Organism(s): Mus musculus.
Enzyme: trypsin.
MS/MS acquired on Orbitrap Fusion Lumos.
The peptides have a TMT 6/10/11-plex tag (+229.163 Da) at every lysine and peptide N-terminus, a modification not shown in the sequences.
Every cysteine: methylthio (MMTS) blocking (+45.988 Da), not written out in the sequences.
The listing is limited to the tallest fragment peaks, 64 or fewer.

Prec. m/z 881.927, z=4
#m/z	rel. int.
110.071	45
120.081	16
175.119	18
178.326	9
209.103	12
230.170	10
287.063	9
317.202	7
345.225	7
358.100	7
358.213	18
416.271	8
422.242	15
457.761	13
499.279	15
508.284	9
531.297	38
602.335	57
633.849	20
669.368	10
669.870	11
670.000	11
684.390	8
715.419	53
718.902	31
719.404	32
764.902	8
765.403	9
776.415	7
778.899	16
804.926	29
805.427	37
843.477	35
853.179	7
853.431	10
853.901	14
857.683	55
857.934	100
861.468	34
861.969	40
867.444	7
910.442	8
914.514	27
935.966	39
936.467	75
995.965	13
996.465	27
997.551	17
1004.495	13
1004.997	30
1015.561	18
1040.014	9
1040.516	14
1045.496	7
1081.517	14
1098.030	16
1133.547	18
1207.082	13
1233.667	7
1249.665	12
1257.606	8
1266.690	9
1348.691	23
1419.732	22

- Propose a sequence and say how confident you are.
  SVDALQATFADAHCLGDVAPTALAEGRGS[+79.9663]VAR
P(correct): 99%

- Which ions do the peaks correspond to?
  936.467 → y19-H3PO4++ isotope
602.335 → b4
715.419 → b5
110.071 → H immonium
861.969 → y18-H3PO4++ isotope
935.966 → y19-H3PO4++
531.297 → b3
805.427 → y17-H3PO4++ isotope
843.477 → b6
861.468 → y18-H3PO4++
719.404 → y15-H3PO4++ isotope
718.902 → y15-H3PO4++
1004.997 → y20-H3PO4++ isotope
804.926 → y17-H3PO4++
914.514 → b7
996.465 → b17++ isotope
1348.691 → b11
1419.732 → b12
633.849 → y13-H3PO4++
175.119 → y1
1015.561 → b8
997.551 → b8-H2O
120.081 → F immonium
778.899 → b13++
499.279 → y10-H3PO4++
1040.516 → y21-H3PO4++ isotope
995.965 → b17++
1004.495 → y20-H3PO4++
1207.082 → b22-NH3++
209.103 → AH internal
669.870 → y14-H3PO4++ isotope
669.368 → y14-H3PO4++
230.170 → tag ion
1040.014 → y21-H3PO4++
1266.690 → y13-H3PO4
287.063 → HC internal
684.390 → y7-H3PO4
416.271 → b2
776.415 → y16-H3PO4++
317.202 → b1
345.225 → y3
1233.667 → b10
1045.496 → b18++
358.100 → AHC internal

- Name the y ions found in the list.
  y1 and y3.

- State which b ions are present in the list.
  b1, b2, b3, b4, b5, b6, b7, b8, b10, b11, b12, b13, b17 and b18.

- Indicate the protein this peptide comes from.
  Perilipin-5 (Plin5, Q8BVZ1), residues 337 to 368.

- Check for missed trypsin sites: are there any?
  1, C-terminal to R27.